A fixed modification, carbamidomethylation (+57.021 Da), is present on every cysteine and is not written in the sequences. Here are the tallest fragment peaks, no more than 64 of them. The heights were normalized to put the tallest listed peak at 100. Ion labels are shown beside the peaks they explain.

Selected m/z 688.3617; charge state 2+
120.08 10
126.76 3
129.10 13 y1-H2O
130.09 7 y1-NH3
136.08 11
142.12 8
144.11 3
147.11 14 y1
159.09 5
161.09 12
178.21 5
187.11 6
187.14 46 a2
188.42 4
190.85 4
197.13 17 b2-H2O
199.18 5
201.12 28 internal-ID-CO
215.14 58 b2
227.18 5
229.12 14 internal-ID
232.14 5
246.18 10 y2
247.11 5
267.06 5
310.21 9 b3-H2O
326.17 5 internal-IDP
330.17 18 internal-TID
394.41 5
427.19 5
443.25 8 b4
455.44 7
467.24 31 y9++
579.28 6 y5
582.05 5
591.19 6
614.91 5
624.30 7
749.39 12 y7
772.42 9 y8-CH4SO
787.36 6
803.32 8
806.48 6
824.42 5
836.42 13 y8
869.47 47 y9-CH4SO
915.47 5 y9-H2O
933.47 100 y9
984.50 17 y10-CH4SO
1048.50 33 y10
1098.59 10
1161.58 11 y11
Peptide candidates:
1) ITIDPSGLM(ox)ADVK (confidence 99%)
Formula: C59H102N14O21S; Monoisotopic mass: 1374.7065 Da; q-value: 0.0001; From protein: Peptidase family M1, membrane alanine aminopeptidase (Fjoh_1191, A5FKP8); Order not shown by the fragments: I1-T2, G7-L8, M9-D11

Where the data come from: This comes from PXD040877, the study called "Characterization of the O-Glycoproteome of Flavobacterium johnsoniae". The sample was obtained from Flavobacterium johnsoniae UW101. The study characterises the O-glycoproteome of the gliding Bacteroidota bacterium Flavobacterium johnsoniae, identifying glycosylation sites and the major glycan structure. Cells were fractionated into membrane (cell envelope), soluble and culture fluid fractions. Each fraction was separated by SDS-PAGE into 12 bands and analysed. Recorded for this sample: strain: UW101; extract: SDS-PAGE gel bands, trypsin digest. Digested with trypsin. Instrument for these spectra: Orbitrap Fusion Lumos.